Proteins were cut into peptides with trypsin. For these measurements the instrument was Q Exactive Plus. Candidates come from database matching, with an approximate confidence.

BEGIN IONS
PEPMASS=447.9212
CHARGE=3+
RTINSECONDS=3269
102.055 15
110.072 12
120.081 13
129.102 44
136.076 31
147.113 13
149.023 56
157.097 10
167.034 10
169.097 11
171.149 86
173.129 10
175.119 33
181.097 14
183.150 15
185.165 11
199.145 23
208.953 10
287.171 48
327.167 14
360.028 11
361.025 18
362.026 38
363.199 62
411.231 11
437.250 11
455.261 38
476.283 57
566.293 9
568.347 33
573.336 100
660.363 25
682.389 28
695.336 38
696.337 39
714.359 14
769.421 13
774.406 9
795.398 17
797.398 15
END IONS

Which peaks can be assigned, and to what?
175.119 [y1 +R]; 363.199 [y3 +ST]; 476.283 [y4 +L]; 573.336 [y5 +P]; 287.171 [y5++]; 660.363 [y6 +S]; 774.406 [y7 +N]; 455.261 [b5]; 568.347 [b6 +I]; 682.389 [b7 +N]; 769.421 [b8 +S]; 437.250 [b5-H2O]; 169.097 [int(PA)]; 327.167 [int(PAAS)]

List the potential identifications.
1) KPAASINSPLSTR (99%)

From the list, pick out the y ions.
y1, y3, y4, y5, y6 and y7.

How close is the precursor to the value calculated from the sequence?
The expected m/z is 447.9210, making the error +0.4 ppm.